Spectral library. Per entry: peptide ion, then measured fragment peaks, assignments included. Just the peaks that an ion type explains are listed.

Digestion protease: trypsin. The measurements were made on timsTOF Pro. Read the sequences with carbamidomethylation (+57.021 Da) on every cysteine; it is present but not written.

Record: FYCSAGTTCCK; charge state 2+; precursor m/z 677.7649
> 283.1460 <10%> a2
> 307.1403 <28%> y2
> 467.1692 <23%> y3
> 471.1694 <7%> b3
> 522.7036 <10%> y9^2+
> 568.2166 <9%> y4
> 595.7223 <10%> y10-17^2+
> 668.7616 <9%> parent-18^2+
> 726.2853 <66%> y6
> 797.3342 <46%> y7
> 884.3573 <100%> y8
> 1044.3892 <64%> y9
Assignment confidence: 0.99

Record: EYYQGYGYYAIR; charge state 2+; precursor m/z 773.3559
> 265.1199 <15%> a2
> 271.1769 <2%> y2-17
> 293.1135 <2%> b2
> 349.1516 <6%> internal YQG
> 359.2407 <3%> y3
> 438.1656 <9%> b3-18
> 455.1925 <9%> internal YYQ
> 456.1735 <5%> b3
> 505.2743 <1%> y4-17
> 512.2143 <3%> internal YYQG
> 522.2997 <12%> y4
> 545.7672 <2%> y9^2+
> 566.2209 <4%> b4-18
> 613.2640 <2%> a5
> 623.2470 <10%> b5-18
> 624.2274 <4%> b5-17
> 641.2587 <7%> b5
> 685.3665 <14%> y5
> 742.3860 <68%> y6
> 764.3511 <2%> parent-18^2+
> 786.3089 <2%> b6-18
> 804.3187 <2%> b6
> 843.3249 <2%> b7-18
> 905.4500 <24%> y7
> 962.4718 <100%> y8
> 1073.5066 <18%> y9-17
> 1090.5305 <46%> y9
> 1236.5702 <10%> y10-17
> 1253.5941 <24%> y10
> 1399.6239 <2%> y11-17
Assignment confidence: 0.99

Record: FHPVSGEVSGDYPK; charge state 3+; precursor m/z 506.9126
> 285.1357 <97%> b2
> 341.1826 <34%> internal PVSG
> 382.1836 <25%> b3
> 407.2270 <16%> y3
> 522.2563 <46%> y4
> 607.2920 <25%> b6-18
> 625.3041 <40%> b6
> 648.3024 <32%> y6-18
> 666.3101 <100%> y6
> 754.3419 <18%> b7
> 765.3792 <37%> y7
> 876.4012 <21%> y8-18
Assignment confidence: 0.99